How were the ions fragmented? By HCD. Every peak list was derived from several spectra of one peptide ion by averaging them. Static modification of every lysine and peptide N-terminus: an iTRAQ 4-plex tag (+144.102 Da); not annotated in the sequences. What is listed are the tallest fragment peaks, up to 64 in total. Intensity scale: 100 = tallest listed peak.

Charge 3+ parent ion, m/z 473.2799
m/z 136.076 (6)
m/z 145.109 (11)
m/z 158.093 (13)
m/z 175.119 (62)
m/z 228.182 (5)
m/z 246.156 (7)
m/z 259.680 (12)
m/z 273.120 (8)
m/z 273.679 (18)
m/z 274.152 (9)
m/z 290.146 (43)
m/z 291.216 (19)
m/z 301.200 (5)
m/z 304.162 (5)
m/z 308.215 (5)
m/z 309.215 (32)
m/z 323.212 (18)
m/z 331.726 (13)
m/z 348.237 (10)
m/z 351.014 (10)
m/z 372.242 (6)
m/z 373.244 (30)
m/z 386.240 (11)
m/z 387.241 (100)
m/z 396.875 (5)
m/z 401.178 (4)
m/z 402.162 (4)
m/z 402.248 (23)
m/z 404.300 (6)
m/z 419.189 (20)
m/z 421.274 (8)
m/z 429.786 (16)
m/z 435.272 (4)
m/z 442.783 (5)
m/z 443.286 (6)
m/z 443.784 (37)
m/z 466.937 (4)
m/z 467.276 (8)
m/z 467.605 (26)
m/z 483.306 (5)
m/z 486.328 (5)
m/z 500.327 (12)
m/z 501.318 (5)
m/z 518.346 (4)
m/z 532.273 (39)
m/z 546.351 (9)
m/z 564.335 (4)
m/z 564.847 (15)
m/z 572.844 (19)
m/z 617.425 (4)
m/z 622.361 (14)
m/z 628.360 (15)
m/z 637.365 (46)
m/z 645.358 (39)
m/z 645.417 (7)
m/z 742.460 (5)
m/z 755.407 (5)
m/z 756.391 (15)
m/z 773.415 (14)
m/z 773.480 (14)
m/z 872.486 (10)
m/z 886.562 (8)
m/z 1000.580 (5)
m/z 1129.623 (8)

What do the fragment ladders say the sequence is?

The precursor at m/z 473.2799 with charge 3+ has a neutral mass of 1416.818 Da.

y series, read from the C-terminus, starting from water plus a proton (19.018):
y1 175.119: +156.101 = R
y2 290.146: +115.027 = D
y3 419.189: +129.043 = E
y4 532.273: +113.084 = L/I
y5 645.358: +113.085 = L/I
y6 773.415: +128.057 = Q
y7 872.486: +99.071 = V
How far from the last y ion to MH+? 545.34 = a gap that may be E + K(+144.10), after taking off the terminal +144.10 (this step gives no order)

b series, N-terminal residue first, counted from a proton (1.007):
b1 274.152: +273.145 = E with the terminal +144.10
b2 546.351: +272.199 = K(+144.10)
b3 645.417: +99.066 = V
b4 773.480: +128.063 = Q
b5 886.562: +113.082 = L/I

The matching sequence is EKVQLIEDR, which has a calculated mass of 1416.818 Da. Note that the steps do not separate L from I.

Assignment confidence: high
Peak annotations: 175.119 (y1); 290.146 (y2); 419.189 (y3); 532.273 (y4); 645.358 (y5); 773.415 (y6); 872.486 (y7); 572.844 (y8^2); 274.152 (b1); 546.351 (b2); 273.679 (b2^2); 645.417 (b3); 323.212 (b3^2); 773.480 (b4); 387.241 (b4^2); 886.562 (b5); 443.784 (b5^2); 500.327 (b6^2); 564.847 (b7^2); 622.361 (b8^2); 158.093 (y1-17); 273.120 (y2-17); 401.178 (y3-18); 402.162 (y3-17); 755.407 (y6-18); 756.391 (y6-17); 564.335 (y8-17^2); 435.272 (b5-17^2); 246.156 (a1); 617.425 (a3); 467.276 (parent-18^3); 467.605 (parent-17^3); 145.109 (whole tag)